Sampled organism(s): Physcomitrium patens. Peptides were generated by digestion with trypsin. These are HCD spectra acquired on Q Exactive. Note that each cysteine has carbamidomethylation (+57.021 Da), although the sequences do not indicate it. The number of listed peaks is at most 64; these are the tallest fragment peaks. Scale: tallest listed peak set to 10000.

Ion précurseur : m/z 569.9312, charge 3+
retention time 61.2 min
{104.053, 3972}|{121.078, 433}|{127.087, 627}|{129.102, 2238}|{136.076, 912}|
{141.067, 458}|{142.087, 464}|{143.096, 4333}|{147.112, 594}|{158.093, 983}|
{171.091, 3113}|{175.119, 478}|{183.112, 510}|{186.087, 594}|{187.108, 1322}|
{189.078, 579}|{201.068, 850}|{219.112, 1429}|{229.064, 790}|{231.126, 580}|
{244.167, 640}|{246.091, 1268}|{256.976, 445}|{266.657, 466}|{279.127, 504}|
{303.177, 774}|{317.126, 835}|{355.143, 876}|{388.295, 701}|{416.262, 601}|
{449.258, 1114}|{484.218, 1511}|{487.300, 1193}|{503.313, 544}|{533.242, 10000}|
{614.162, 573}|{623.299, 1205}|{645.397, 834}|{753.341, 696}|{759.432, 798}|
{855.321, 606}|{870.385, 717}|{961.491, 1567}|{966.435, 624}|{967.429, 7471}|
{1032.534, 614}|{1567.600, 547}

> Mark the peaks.
M immonium 104.053; y1-H2O 129.102; y1 147.112; b2-NH3 229.064; b2 246.091; b3 317.126; y3 388.295; y4 503.313; y6 645.397; y7 759.432; y9 961.491; y10 1032.534

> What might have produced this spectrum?
* MNAMNNASDNAADLKK, 99%

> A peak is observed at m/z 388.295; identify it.
Peak at m/z 388.295, assigned y3: the last 3 residues (LKK), charge 1+.